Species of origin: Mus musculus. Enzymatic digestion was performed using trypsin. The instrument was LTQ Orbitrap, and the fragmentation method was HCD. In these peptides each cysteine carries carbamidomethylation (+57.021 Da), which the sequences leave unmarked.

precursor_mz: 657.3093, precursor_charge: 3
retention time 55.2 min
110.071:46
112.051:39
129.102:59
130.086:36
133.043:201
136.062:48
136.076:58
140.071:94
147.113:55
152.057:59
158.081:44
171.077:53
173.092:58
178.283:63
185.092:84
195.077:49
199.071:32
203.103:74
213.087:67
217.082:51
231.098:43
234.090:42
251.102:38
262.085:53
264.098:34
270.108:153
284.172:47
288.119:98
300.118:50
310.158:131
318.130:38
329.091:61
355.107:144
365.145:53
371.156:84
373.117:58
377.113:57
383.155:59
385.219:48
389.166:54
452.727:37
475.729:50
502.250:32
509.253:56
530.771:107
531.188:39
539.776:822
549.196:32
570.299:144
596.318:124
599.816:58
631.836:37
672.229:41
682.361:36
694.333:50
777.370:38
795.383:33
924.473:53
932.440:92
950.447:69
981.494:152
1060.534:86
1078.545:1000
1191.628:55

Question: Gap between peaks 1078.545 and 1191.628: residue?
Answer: The difference is 113.083, which corresponds to leucine or isoleucine (L/I), residue mass 113.084.

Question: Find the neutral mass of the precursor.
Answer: 1968.906 Da, found by subtracting 1.00728 from the m/z and multiplying the difference by 3.

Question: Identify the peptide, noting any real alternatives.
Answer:
  ETCTDTALPGK[Biotin]GQTHK - 0.90

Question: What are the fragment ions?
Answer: 1078.55 (y8), 539.78 (y8++), 133.04 (imm. C(cam)), 270.11 (int DTA-H2O), 981.49 (y7), 570.30 (y5), 596.32 (y9++), 530.77 (y8-H2O++), 288.12 (int DTA), 1060.53 (y8-H2O), 203.10 (a2), 213.09 (b2-H2O), 129.10 (y1-H2O), 173.09 (int TA), 373.12 (b3-H2O), 377.11 (int CTD), 509.25 (int PGK[Biotin]), 1191.63 (y9), 147.11 (y1), 389.17 (int TDTA), 262.09 (int TC), 924.47 (y6), 217.08 (int TD), 694.33 (int PGK[Biotin]GQ), 300.12 (int TDT-H2O), 385.22 (y3), 284.17 (y2), 110.07 (imm. H), 231.10 (b2), 234.09 (int TC-CO), 318.13 (int TDT), 631.84 (y10++), 130.09 (y1-NH3), 682.36 (y11++), 795.38 (int PGK[Biotin]GQT), 199.07 (int TD-H2O)

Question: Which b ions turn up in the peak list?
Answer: b2.

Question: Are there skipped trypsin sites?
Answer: Missed cleavages: none.